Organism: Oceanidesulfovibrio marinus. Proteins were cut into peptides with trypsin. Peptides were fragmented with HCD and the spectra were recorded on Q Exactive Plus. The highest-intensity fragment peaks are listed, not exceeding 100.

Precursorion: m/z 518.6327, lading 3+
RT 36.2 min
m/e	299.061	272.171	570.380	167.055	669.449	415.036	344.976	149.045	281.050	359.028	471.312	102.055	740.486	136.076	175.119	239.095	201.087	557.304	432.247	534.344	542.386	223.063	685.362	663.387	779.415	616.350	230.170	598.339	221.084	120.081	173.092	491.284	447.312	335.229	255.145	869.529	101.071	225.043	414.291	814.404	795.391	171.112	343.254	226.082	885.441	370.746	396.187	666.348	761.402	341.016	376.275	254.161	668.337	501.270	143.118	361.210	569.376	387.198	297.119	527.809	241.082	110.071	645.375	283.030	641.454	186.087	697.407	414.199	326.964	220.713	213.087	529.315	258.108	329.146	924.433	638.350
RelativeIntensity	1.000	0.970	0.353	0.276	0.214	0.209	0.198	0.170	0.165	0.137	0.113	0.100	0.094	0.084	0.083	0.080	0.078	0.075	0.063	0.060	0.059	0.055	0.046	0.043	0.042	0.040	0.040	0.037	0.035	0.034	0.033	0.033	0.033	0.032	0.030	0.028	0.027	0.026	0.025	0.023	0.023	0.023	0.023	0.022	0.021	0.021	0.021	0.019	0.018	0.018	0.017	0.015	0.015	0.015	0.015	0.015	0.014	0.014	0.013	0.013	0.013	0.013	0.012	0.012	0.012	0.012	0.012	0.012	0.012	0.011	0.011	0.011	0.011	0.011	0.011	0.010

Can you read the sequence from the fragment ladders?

The precursor at m/z 518.6327, charge 3+, has a neutral mass of 1552.876 Da.

y series read C-terminus first; origin at water plus a proton (19.018):
y1 175.119: +156.101 = R
y2 272.171: +97.052 = P
y3 387.198: +115.027 = D
y5 557.304: +170.106 = a gap consistent with A + V, or G + L/I
y6 685.362: +128.058 = Q
y7 814.404: +129.042 = E
y8 885.441: +71.037 = A
Interval from the last y ion to the full peptide (MH+): 668.44 = a stretch of undetermined residues

b ladder (N-terminus first), start = proton (1.007):
b1 343.254: +342.247 = L/I with the terminal +229.16
b2 414.291: +71.037 = A
b3 471.312: +57.021 = G
b4 570.380: +99.068 = V
b5 669.449: +99.069 = V
b6 740.486: +71.037 = A
b7 869.529: +129.043 = E

Together the steps give [TMT6plex]-LAGVVAEQ{170.106}DPR, with each open stretch written as its mass. L stands for leucine or isoleucine, which have the same mass.

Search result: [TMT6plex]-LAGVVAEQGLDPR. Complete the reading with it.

The gap of 170.106 is GL, calculated 170.106.
Whole peptide: calculated 1552.878 Da, measured 1552.876.

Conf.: 99%
Fragment assignments:
imm(Q)	101.071
imm(E)	102.055
y1	175.119
whole tag	230.170
y2-H2O	254.161
y2-NH3	255.145
y2	272.171
int(AEQ)	329.146
b1	343.254
y3	387.198
int(QGLD)	414.199
b2	414.291
b3	471.312
a4	542.386
y5	557.304
b4	570.380
a5	641.454
y6-NH3	668.337
b5	669.449
y6	685.362
b6	740.486
y7	814.404
b7	869.529
y8	885.441